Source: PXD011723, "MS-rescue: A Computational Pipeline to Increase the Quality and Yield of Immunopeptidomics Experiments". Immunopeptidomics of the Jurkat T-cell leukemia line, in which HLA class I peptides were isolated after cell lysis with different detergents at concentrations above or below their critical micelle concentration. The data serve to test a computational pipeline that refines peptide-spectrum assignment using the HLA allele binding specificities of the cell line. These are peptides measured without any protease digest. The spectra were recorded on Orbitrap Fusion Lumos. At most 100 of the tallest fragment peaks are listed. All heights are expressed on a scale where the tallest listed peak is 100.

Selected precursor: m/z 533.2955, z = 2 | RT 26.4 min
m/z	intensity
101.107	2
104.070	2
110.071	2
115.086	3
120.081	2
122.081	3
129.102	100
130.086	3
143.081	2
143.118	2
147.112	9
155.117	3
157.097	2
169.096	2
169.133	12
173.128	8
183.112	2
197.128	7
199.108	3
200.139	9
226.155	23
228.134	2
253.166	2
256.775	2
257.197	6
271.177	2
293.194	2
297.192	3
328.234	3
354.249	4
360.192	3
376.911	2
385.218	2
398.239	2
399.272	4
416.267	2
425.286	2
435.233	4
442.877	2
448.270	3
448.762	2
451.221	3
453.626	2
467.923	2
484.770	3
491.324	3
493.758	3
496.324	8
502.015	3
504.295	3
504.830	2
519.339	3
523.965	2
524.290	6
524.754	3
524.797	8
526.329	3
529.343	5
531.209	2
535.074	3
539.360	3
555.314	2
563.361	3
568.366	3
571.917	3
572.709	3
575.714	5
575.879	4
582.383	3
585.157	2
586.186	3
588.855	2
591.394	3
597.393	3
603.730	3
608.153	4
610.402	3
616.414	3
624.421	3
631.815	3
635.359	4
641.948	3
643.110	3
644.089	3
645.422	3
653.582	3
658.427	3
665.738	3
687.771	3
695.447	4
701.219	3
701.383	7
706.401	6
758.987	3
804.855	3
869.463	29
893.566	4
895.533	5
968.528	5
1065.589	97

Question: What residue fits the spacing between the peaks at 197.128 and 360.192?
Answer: The spacing of 163.064 matches tyrosine (Y), whose residue mass is 163.063.

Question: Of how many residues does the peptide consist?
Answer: The peptide is 9 residues long.

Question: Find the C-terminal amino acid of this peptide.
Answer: Lysine, symbol K.

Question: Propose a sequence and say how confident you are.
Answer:
1. PVYAHITHK	very high

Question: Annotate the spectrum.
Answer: immonium K at 101.107, immonium H at 110.071, y1-H2O+ at 129.102, y1-NH3+ at 130.086, y1+ at 147.112, a2+ at 169.133, b2+ at 197.128, b3+ at 360.192, y3+ at 385.218, y7++ at 435.233, y8++ at 484.770, precursor-H2O++ at 524.290, y5+ at 635.359, y6+ at 706.401, y7+ at 869.463, y8+ at 968.528

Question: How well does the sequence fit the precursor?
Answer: m/z calculated: 533.2956. Resulting error: -0.3 ppm.

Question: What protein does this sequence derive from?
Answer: DDB1- and CUL4-associated factor 12 (DCAF12, Q5T6F0), residues 230 to 238.